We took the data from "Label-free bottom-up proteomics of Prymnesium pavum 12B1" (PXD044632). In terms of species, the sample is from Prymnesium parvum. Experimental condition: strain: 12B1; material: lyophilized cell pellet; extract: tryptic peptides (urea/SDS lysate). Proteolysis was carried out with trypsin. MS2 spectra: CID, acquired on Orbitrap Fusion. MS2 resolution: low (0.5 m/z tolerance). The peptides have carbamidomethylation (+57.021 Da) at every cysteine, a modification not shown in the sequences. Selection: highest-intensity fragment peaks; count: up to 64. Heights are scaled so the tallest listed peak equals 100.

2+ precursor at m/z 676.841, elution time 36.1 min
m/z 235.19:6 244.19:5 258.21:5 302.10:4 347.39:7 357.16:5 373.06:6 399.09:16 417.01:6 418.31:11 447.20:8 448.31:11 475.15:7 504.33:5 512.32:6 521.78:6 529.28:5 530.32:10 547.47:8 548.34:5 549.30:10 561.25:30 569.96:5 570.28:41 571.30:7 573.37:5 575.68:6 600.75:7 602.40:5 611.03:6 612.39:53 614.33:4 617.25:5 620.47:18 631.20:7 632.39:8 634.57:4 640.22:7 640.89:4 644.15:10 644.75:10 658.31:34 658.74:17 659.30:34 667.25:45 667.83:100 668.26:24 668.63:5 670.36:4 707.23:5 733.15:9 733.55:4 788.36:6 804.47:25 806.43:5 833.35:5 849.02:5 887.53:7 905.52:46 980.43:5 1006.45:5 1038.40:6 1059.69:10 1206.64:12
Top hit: (fo)-NAPHTASVVTAEK
Est. probability: 85%
Formula: C57H93N17O21 | Calculated monoisotopic mass: 1351.6732 Da | Intensity explained: 42% | Cleavages seen: 8 of 12 | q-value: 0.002 | Source protein: Glycine cleavage system P protein (AB1Y20_017002, A0AB34I7M3) | Position in protein: 909-921
Fragment annotation:
y(2)-H2O 258.21
y(3) 347.39
y(4) or b(4) 448.31
y(5)-H2O 529.28
y(5)-NH3 530.32
y(5) 547.47
b(5) 549.30
y(11)++ 570.28
b(6)-H2O 602.40
b(6) 620.47
precursor-H2O++ 667.83
b(7) 707.23
y(7) 733.55
b(8)-H2O 788.36
y(8) 804.47
b(8) 806.43
y(9) 905.52
b(10) 1006.45
b(11)-H2O 1059.69
b(12) 1206.64